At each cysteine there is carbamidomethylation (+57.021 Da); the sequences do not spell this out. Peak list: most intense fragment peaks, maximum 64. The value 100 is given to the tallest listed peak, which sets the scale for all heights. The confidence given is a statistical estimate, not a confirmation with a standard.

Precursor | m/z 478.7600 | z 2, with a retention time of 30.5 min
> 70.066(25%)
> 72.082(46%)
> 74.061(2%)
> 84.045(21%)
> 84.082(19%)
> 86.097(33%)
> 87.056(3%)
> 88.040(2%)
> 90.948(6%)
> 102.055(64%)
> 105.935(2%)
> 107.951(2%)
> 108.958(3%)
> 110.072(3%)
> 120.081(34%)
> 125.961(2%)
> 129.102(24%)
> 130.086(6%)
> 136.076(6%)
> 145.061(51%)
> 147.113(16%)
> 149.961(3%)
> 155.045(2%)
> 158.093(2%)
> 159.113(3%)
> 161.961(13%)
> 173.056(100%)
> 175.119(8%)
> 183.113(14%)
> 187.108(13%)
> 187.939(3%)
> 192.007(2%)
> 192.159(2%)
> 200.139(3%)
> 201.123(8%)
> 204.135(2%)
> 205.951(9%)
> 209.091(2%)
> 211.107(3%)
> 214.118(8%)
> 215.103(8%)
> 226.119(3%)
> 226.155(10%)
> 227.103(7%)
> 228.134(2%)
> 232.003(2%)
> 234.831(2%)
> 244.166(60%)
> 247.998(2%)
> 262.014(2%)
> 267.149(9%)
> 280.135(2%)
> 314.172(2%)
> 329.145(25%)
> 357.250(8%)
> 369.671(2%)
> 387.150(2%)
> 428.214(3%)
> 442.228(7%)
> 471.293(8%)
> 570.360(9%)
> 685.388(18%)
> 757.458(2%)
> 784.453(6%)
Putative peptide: [Carbamyl]-EVDVNLPK, probability 90%
Mass error: +8.3 ppm
Intensity explained: 78%
Bond coverage: 7 of 7
Source protein: Neuroblast differentiation-associated protein AHNAK (AHNAK, Q09666)
Taxon: Homo sapiens
Observed mass: 955.505 Da
Residues the ladder does not order: none
Fragment annotation:
147.113 y1
244.166 y2
357.250 y3
471.293 y4
570.360 y5
685.388 y6
784.453 y7
173.056 b1
387.150 b3
129.102 y1-18
130.086 y1-17
226.155 y2-18
145.061 a1
187.108 VD-28 internal
200.139 NL-28 internal
214.118 VN internal
215.103 VD internal
228.134 NL internal
314.172 VDV internal
329.145 DVN internal
428.214 VDVN internal
442.228 DVNL internal
70.066 imm. P
72.082 imm. V
84.045 imm. E-18
84.082 imm. K-17
86.097 imm. L/I
87.056 imm. N
88.040 imm. D
102.055 imm. E

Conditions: The biological source of the sample is Homo sapiens. Recorded for this sample: material: lung tissue; clinical group: adjacent non-tumor lung; method: label-free LC-MS/MS, Q Exactive, basic reversed-phase fractionation; fraction: bRPLC fraction 01. For these spectra the fragmentation method was HCD.